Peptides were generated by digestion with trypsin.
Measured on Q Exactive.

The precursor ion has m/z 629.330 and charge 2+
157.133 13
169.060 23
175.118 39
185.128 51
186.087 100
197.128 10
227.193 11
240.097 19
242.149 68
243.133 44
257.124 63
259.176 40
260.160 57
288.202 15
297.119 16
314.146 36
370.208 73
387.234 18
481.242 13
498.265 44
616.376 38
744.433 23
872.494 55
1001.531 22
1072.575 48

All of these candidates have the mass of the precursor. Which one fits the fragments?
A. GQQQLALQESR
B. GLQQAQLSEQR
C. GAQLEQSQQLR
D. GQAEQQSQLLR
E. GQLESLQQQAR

The answer is GQAEQQSQLLR, option D. For the b and y ions, the match counts are 4 for A, 2 for B, 5 for C, 9 for D and 3 for E.

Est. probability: 0.99
Labelled peaks: 175.12 [y1+] | 288.20 [y2+] | 616.38 [y5+] | 744.43 [y6+] | 872.49 [y7+] | 1001.53 [y8+] | 1072.58 [y9+] | 186.09 [b2+] | 257.12 [b3+] | 169.06 [b2-NH3+] | 240.10 [b3-NH3+] | 242.15 [QL internal]